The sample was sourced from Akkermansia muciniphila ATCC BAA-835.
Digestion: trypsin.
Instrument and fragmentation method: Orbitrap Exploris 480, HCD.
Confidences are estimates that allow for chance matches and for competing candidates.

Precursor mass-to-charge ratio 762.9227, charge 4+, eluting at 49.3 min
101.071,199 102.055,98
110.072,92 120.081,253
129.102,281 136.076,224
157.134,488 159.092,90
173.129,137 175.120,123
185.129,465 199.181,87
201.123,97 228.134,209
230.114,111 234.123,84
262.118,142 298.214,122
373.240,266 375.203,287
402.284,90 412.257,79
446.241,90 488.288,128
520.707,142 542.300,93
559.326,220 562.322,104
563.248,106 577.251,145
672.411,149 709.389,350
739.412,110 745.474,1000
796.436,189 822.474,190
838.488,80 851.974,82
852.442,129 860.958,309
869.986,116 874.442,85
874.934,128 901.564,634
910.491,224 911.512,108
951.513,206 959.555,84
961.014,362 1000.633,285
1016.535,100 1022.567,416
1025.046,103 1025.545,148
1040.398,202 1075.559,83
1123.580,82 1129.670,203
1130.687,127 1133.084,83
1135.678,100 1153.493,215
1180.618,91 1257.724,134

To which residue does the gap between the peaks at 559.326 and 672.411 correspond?
Gap: 113.085 | Match: leucine or isoleucine (L/I) | Residue mass: 113.084

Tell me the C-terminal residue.
R, that is, arginine.

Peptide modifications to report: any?
Modifications to report: none.

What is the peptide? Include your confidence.
ALINFLLNTQTVENGYQEVGVPFVVKR, confident, 99%

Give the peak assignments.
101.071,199 [Q immonium] 102.055,98 [E immonium]
110.072,92 [?] 120.081,253 [F immonium]
129.102,281 [?] 136.076,224 [Y immonium]
157.134,488 [a2] 159.092,90 [?]
173.129,137 [TV-28 internal] 175.120,123 [y1]
185.129,465 [b2] 199.181,87 [?]
201.123,97 [TV internal] 228.134,209 [IN internal]
230.114,111 [TQ internal] 234.123,84 [NF-28 internal]
262.118,142 [NF internal] 298.214,122 [b3]
373.240,266 [y6^2] 375.203,287 [INF internal]
402.284,90 [y3] 412.257,79 [b4]
446.241,90 [?] 488.288,128 [LINF internal]
520.707,142 [?] 542.300,93 [b5-17]
559.326,220 [b5] 562.322,104 [?]
563.248,106 [?] 577.251,145 [?]
672.411,149 [b6] 709.389,350 [?]
739.412,110 [y13^2] 745.474,1000 [y6]
796.436,189 [y14^2] 822.474,190 [?]
838.488,80 [?] 851.974,82 [?]
852.442,129 [y15-17^2] 860.958,309 [y15^2]
869.986,116 [?] 874.442,85 [?]
874.934,128 [?] 901.564,634 [y8]
910.491,224 [y16^2] 911.512,108 [?]
951.513,206 [?] 959.555,84 [?]
961.014,362 [y17^2] 1000.633,285 [y9]
1016.535,100 [y18-17^2] 1022.567,416 [?]
1025.046,103 [y18^2] 1025.545,148 [y18^2 M+1]
1040.398,202 [?] 1075.559,83 [?]
1123.580,82 [y20-18^2] 1129.670,203 [y10]
1130.687,127 [?] 1133.084,83 [?]
1135.678,100 [?] 1153.493,215 [?]
1180.618,91 [y21-17^2] 1257.724,134 [y11]